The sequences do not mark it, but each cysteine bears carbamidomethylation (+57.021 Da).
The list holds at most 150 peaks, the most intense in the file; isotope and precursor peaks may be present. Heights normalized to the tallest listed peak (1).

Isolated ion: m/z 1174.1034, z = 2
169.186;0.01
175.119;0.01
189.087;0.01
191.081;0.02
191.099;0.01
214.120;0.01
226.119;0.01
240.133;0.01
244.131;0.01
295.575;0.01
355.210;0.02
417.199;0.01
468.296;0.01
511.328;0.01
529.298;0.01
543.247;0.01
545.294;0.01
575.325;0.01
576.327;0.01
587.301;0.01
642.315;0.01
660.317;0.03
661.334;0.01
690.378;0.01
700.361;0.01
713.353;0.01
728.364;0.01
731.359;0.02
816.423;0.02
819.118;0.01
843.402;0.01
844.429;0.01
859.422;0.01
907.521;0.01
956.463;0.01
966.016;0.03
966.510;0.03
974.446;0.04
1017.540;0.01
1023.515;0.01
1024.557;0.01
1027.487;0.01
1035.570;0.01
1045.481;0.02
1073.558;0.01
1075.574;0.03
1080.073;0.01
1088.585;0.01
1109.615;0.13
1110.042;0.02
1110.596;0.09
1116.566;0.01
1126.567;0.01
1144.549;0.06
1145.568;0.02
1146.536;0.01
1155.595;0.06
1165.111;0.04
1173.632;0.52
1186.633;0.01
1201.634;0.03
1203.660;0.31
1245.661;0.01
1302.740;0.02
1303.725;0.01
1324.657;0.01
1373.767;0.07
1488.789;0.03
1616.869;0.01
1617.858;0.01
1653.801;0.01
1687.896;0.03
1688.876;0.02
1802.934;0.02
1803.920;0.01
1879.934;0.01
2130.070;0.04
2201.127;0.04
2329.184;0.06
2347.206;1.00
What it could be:
1. TSLDKDAQDAVPAGAGRPEIHAK 99%
Molecular formula: C99H163N31O35
Theoretical neutral mass: 2346.1928 Da
Mass error: -0.2 ppm
Cleavages seen: 17 of 22
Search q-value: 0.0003
Observed mass: 2346.192 Da
Residues the ladder does not order: T1-S2, P12-A13, G14-A15, G16-R17, P18-E19
Matched peaks: 189.087 (b2); 226.119 (internal PAG); 355.210 (y3); 417.199 (b4); 468.296 (y4); 545.294 (b5); 642.315 (b6-H2O); 660.317 (b6); 713.353 (b7-H2O); 731.359 (b7); 859.422 (b8); 907.521 (y8); 966.016 (y19++); 966.510 (y19++ M+1); 974.446 (b9); 1023.515 (y20++); 1027.487 (b10-H2O); 1035.570 (y10); 1045.481 (b10); 1080.073 (y21++); 1088.585 (y11-H2O); 1144.549 (b11); 1165.111 (p-H2O++); 1186.633 (y12-NH3); 1203.660 (y12); 1302.740 (y13); 1373.767 (y14); 1488.789 (y15); 1616.869 (y16); 1653.801 (b17); 1687.896 (y17); 1802.934 (y18); 1879.934 (b19); 2130.070 (b21); 2201.127 (b22); 2347.206 (p)

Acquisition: Taxon: Streptomyces rimosus subsp. rimosus. Sample conditions: material: cells. Proteins were digested with trypsin. These spectra were measured on Q Exactive HF. Where isotope peaks gave a fragment's charge, it was converted to its singly charged m/z.